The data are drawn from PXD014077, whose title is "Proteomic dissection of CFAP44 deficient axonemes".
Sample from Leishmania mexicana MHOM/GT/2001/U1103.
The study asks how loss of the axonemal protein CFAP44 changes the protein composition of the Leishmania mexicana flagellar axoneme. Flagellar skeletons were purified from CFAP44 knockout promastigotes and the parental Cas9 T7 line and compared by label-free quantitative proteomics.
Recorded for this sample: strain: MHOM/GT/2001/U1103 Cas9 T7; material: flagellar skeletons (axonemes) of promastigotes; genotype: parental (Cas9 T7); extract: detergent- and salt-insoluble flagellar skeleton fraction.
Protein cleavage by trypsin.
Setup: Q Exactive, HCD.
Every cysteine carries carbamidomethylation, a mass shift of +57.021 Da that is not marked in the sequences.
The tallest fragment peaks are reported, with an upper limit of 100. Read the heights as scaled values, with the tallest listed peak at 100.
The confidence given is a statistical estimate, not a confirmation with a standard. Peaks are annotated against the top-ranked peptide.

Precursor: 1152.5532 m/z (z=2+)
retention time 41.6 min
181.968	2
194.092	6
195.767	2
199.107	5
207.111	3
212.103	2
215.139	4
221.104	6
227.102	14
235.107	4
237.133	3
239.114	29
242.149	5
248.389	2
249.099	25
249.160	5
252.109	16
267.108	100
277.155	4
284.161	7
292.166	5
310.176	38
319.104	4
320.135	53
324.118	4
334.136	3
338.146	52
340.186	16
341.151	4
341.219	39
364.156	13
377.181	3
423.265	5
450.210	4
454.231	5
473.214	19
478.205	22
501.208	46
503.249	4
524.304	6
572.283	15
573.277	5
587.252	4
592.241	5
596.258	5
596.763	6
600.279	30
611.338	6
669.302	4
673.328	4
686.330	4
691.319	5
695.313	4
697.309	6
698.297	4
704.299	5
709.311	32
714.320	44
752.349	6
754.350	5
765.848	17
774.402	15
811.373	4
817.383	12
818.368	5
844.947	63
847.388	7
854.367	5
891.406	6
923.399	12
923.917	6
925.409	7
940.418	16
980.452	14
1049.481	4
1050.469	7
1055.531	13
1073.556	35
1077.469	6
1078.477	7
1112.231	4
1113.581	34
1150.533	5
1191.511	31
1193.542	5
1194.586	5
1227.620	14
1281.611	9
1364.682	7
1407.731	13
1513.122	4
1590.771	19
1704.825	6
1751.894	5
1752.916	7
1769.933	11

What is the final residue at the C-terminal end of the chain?
Lysine, symbol K.

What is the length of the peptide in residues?
It has 19 residues.

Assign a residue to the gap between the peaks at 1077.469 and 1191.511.
Observed 114.042, residue mass 114.043, matched to asparagine (N).

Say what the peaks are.
- y2, 310.18
- y3, 423.27
- y4, 524.30
- y5, 611.34
- y6, 774.40
- y9, 1113.58
- y10, 1227.62
- y11, 1364.68
- y13, 1590.77
- y14, 1704.83
- b2, 267.11
- b3, 338.15
- b4, 501.21
- b5, 600.28
- b6, 714.32
- b7, 811.37
- b8, 940.42
- b9, 1077.47
- b10, 1191.51
- b10^2, 596.26
- b12^2, 709.31
- b13^2, 765.85
- b14^2, 847.39
- y2-H2O, 292.17
- b2-H2O, 249.10
- b3-H2O, 320.14
- b8-NH3, 923.40
- b10-H2O^2, 587.25
- a2, 239.11
- a4, 473.21
- a5, 572.28
- a9, 1049.48
- internal-PE-CO, 199.11
- internal-AY-CO, 207.11
- internal-NP, 212.10
- internal-TL, 215.14
- internal-PE, 227.10
- internal-AY, 235.11
- internal-LY-CO, 249.16
- internal-HN, 252.11
- internal-LY, 277.16
- internal-PEL, 340.19
- internal-YVN, 377.18
- internal-NPEL, 454.23
- internal-NPEH, 478.21
- internal-PELY, 503.25
- internal-PEHNPE, 704.30
- b10^2 isotope, 596.76
- b9 isotope, 1078.48

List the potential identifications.
HEAYVNPEHNPELYSTLYK (confidence 0.99)